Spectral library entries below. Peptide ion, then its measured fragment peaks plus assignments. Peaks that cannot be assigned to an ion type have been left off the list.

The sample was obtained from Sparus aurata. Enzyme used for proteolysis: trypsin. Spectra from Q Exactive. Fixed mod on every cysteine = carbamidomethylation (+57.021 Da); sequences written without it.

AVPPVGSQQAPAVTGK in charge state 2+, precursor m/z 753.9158
	129.102|192 [y1-H2O]
	130.086|58 [y1-NH3]
	143.117|45 [a2]
	147.112|131 [y1]
	171.112|37 [b2]
	204.133|111 [y2]
	305.180|141 [y3]
	404.248|36 [y4]
	572.336|63 [y6]
	620.335|70 [y13++]
	660.353|37 [y14-NH3++]
	668.861|999 [y14++]
	1032.547|59 [b11]
	1043.534|47 [y11]
	1239.657|47 [y13]
Certainty: very high, 99%

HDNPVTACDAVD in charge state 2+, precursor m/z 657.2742
	110.071|435 [H immonium]
	133.042|412 [C(cam) immonium]
	233.112|344 [y2]
	253.092|193 [b2]
	298.175|218 [int PVT]
	323.648|137 [b6-H2O++]
	332.655|134 [b6++]
	347.100|634 [int ACD]
	349.124|164 [b3-H2O]
	359.167|466 [b7-H2O++]
	367.134|374 [b3]
	368.173|124 [b7++]
	448.148|292 [int TACD]
	535.260|120 [a5]
	563.254|999 [b5]
	646.290|339 [b6-H2O]
	664.301|380 [b6]
	717.327|189 [b7-H2O]
	735.337|507 [b7]
	1010.393|526 [b9]
	1053.431|127 [a10]
	1081.433|820 [b10]
Certainty: very high, 99%

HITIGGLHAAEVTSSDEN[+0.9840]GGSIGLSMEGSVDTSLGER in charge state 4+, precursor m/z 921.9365
	258.143|279 [int GSI]
	300.154|229 [int AEV]
	361.182|248 [y3]
	550.794|441 [b11++]
	561.299|257 [y5]
	600.329|244 [b12++]
	662.343|502 [y6]
	685.361|327 [b14-H2O++]
	777.368|768 [y7]
	795.396|356 [b16++]
	860.418|290 [y17-H2O++]
	876.447|671 [y8]
	917.435|176 [b18++]
	963.470|292 [y9]
	974.459|344 [b20++]
	1008.965|407 [b21-H2O++]
	1009.465|722 [b21-NH3++]
	1017.971|315 [b21++]
	1020.490|999 [y10]
	1072.591|311 [a11]
	1100.579|282 [b11]
	1103.030|219 [b23++]
	1103.527|419 [b23++ isotope]
	1149.535|711 [y11]
	1159.552|214 [b24++]
	1194.075|191 [b25-H2O++]
	1280.576|322 [y12]
	1367.601|533 [y13]
	1480.677|223 [y14]
	1537.713|328 [y15]
Certainty: high, 85%